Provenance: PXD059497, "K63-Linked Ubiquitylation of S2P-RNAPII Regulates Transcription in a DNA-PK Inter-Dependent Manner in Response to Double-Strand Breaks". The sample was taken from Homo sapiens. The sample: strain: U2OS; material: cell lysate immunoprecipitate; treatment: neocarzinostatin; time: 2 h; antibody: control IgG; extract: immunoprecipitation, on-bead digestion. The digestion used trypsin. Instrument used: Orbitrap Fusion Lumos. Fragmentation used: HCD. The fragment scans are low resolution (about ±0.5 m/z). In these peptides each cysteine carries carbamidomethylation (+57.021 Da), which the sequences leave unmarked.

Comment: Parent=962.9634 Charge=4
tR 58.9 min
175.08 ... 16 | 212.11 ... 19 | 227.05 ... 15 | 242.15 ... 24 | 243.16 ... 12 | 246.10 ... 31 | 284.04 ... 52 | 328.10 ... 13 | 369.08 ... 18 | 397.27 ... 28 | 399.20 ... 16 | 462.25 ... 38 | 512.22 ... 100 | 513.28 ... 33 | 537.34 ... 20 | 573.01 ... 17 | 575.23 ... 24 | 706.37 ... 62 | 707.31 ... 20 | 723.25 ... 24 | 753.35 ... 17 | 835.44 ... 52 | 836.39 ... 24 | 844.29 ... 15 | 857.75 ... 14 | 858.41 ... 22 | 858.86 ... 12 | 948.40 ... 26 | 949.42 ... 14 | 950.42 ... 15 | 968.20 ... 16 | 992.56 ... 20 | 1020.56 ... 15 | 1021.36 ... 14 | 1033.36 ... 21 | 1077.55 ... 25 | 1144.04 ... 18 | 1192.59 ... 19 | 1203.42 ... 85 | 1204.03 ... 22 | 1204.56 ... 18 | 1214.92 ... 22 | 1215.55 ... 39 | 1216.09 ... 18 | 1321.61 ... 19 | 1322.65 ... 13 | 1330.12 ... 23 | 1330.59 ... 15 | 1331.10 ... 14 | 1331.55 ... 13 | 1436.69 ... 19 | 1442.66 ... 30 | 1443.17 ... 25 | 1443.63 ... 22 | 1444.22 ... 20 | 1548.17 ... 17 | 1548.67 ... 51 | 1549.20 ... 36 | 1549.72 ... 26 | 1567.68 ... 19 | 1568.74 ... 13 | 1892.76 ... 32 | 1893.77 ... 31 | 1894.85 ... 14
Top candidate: LKPGEIDPNPETKPARPDPIDMDEDELEMLSEAR with an M+1 precursor (60%); LKPGEIDPN[+0.9840]PETKPARPDPIDMDEDELEMLSEAR (10%)
The 1 Da shift has two readings: isotope or deamidation.
Precursor neutral mass: 3847.824 Da (M+1 peak)
Annotation, assuming the first: y1 (175.08); b2 (242.15); y2 (246.10); y4 (462.25); y5 (575.23); y6 (706.37); y6 isotope (707.31); b7 (753.35); y7 (835.44); y7 isotope (836.39); y8 (948.40); y8 isotope (949.42); y9 (1077.55); y10 (1192.59); y21 2+ (1214.92); y11 (1321.61); y11 isotope (1322.65); y23 2+ (1330.12); y12 (1436.69); y25 2+ (1442.66); y27 2+ (1548.67); y13 (1567.68); y13 isotope (1568.74); y16 (1892.76); y16 isotope (1893.77)